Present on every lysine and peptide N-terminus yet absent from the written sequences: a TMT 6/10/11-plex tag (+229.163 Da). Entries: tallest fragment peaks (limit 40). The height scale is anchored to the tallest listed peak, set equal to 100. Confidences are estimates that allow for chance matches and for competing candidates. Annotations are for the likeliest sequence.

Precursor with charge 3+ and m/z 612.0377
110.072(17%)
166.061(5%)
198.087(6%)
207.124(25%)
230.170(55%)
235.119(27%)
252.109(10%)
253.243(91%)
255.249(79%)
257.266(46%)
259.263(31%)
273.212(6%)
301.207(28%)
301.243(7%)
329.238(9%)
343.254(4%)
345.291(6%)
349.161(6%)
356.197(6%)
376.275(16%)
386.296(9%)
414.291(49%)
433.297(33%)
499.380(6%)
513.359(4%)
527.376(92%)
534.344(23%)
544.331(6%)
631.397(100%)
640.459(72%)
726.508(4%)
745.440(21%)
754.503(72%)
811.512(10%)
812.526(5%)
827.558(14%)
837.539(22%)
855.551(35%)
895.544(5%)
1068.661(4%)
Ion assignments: 376.275 (y1); 433.297 (y2); 534.344 (y3); 631.397 (y4); 745.440 (y5); 301.207 (b1); 414.291 (b2); 527.376 (b3); 640.459 (b4); 754.503 (b5); 855.551 (b6); 837.539 (b6-H2O); 273.212 (a1); 386.296 (a2); 499.380 (a3); 726.508 (a5); 827.558 (a6); 207.124 (PH-CO internal); 235.119 (PH internal); 252.109 (HN internal); 349.161 (PHN internal); 110.072 (Imm-H); 230.170 (tag ion)
Peptide matches:
- AILLNTPHNPTGK (0.99)
Mods: only the fixed ones
Elemental formula: C77[13C]8H142N20[15N]2O22
Theoretical neutral mass: 1833.0878 Da
Mass error: +1.9 ppm
Share of listed intensity explained: 70%
Backbone bonds with an ion: 11 of 12
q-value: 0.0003
Order taken from the database: P7-H8

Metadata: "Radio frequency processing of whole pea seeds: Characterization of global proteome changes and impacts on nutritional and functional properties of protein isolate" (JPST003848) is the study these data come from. The sample was prepared from Lathyrus oleraceus subsp. oleraceus. Sample conditions: material: seed protein isolate. Proteins were proteolysed with trypsin. For these measurements the instrument was Q Exactive.